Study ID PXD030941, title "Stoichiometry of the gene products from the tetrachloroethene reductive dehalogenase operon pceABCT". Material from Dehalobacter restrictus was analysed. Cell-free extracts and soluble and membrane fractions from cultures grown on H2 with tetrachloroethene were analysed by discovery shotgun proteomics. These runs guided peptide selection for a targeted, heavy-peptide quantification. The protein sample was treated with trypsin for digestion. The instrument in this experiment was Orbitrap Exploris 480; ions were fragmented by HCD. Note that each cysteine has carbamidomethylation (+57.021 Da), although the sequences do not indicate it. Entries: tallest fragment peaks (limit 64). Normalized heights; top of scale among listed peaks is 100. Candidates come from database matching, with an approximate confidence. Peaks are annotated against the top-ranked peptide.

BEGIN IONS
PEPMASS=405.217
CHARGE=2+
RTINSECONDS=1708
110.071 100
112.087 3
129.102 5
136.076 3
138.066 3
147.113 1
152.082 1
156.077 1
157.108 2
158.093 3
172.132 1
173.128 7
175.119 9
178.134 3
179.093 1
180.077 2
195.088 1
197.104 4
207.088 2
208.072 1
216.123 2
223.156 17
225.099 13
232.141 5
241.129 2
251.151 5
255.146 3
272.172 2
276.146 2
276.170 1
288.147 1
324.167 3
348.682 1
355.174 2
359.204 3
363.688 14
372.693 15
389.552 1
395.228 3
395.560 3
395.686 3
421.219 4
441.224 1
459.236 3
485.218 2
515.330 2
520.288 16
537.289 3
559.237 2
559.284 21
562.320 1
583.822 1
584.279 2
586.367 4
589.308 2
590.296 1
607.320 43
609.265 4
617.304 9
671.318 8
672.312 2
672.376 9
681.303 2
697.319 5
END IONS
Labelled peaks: 175.12 is y1 +R; 272.17 is y2 +P; 359.20 is y3 +S; 559.28 is y5 +AE; 251.15 is b2 +HI; 157.11 is y1-H2O; 158.09 is y1-NH3; 255.15 is y2-NH3; 617.30 is b6-H2O; 223.16 is a2; 110.07 is imm(H); 112.09 is imm(R-NH3)
Peptide: HIAESPR [95%]
Calculated monoisotopic mass: 808.4192 Da
Observed mass: 808.419 Da
Cleavage: one end was not made by the enzyme